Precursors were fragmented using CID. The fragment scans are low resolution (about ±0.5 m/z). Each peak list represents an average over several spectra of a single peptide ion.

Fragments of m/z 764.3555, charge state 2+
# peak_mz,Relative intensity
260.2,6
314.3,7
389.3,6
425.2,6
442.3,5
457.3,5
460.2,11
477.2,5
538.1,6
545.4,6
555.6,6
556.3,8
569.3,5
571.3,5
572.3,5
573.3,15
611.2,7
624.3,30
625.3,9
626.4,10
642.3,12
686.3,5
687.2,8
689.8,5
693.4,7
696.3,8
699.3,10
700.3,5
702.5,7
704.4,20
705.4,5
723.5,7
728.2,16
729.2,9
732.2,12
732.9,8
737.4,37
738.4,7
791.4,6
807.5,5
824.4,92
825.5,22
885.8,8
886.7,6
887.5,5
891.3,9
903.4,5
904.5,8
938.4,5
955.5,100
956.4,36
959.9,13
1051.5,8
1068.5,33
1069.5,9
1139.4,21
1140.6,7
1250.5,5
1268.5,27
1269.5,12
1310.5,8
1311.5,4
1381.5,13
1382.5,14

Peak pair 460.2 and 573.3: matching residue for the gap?
The gap comes to 113.1. The residue that fits is leucine or isoleucine (L/I), residue mass 113.1.

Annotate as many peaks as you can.
y4 (477.2), y5 +M[+15.9949] (624.3), y6 +L (737.4), y7 +S (824.4), y8 +M (955.5), y9 +L (1068.5), y11 +EA (1268.5), y12++ +Q (699.3), b2 +MQ (260.2), b3 +E (389.3), b4 +A (460.2), b5 +L (573.3), b6 +M (704.4), b7 +S (791.4), b8 +L (904.5), b11 +M[+15.9949]QM (1310.5), b12 +A (1381.5), y8-NH3 (938.4), b4-H2O (442.3), b5-NH3 (556.3), b6-H2O (686.3), b6-NH3 (687.2), a5 (545.4), y5 isotope (625.3), b6 isotope (705.4), y6 isotope (738.4), y7 isotope (825.5), y8 isotope (956.4), y9 isotope (1069.5), y11 isotope (1269.5), b11 isotope (1311.5)

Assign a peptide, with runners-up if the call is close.
MQEALMSLM[+15.9949]QMAK
Confidence: 0.98